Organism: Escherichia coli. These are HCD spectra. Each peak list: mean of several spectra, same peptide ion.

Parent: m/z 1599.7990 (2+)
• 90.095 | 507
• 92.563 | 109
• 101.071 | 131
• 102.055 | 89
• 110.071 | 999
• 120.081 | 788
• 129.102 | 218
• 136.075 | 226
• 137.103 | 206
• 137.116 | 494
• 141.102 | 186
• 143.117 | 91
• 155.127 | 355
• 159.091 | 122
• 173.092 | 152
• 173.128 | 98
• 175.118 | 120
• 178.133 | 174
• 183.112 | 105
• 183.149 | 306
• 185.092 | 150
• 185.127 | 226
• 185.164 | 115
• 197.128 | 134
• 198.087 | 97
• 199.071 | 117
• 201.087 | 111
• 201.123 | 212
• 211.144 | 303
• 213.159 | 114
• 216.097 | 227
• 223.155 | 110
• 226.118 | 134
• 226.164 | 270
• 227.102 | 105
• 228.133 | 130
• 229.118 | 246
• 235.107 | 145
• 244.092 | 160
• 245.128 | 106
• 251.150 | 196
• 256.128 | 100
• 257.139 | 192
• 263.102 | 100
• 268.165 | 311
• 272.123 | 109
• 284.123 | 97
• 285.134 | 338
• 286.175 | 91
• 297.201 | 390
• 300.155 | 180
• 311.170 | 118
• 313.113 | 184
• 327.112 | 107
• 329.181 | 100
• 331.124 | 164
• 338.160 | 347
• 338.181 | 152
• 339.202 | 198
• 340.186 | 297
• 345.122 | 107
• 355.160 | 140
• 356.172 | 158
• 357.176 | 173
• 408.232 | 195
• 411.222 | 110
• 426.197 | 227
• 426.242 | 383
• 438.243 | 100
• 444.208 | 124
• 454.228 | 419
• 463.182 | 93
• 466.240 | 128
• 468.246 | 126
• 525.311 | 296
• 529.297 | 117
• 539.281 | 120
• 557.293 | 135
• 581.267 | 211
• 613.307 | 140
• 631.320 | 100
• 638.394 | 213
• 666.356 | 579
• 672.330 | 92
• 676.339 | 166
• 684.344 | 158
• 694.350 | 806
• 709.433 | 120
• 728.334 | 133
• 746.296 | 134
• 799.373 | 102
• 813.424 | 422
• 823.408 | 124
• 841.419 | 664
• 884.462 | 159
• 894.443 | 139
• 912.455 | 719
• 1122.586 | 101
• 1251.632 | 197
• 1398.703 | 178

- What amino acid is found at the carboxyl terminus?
  K (lysine).

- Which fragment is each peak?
  y1+ at 155.127 | y2+ at 226.164 | y3+ at 297.201 | y4+ at 426.242 | y5+ at 525.311 | y6+ at 638.394 | y7+ at 709.433 | b2+ at 229.118 | b4+ at 357.176 | b5+ at 444.208 | b6+ at 557.293 | b7+ at 694.350 | b8+ at 841.419 | b9+ at 912.455 | b11+ at 1122.586 | b12+ at 1251.632 | b13+ at 1398.703 | y1-H2O+ at 137.116 | y4-H2O+ at 408.232 | b5-H2O+ at 426.197 | b6-H2O+ at 539.281 | b7-H2O+ at 676.339 | b8-H2O+ at 823.408 | b9-H2O+ at 894.443 | a2+ at 201.123 | a4+ at 329.181 | a6+ at 529.297 | a7+ at 666.356 | a8+ at 813.424 | a9+ at 884.462 | int. GAS-H2O at 198.087 | int. GAS at 216.097 | int. DGA at 244.092 | int. PAV at 268.165 | int. EAA at 272.123 | int. TAL at 286.175 | int. VEA at 300.155 | int. DGAS at 331.124 | int. SLH at 338.181 | int. PAVA at 339.202 | int. PLE at 340.186 | int. HFA at 356.172 | int. APLE at 411.222 | int. PAVAD at 454.228 | int. ADFE at 463.182 | imm(E) at 102.055 | imm(H) at 110.071 | imm(F) at 120.081

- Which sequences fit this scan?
  * LDGASLHFAPLEFPAVADFEC[+57.0215]TTALVEAAK[+8.0142], firm

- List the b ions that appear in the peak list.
  b2, b4, b5, b6, b7, b8, b9, b11, b12 and b13.

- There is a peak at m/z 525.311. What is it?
  The peak at m/z 525.311 is y5+: the last 5 residues (VEAAK), charge 1+.

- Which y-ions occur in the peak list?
  y1, y2, y3, y4, y5, y6 and y7.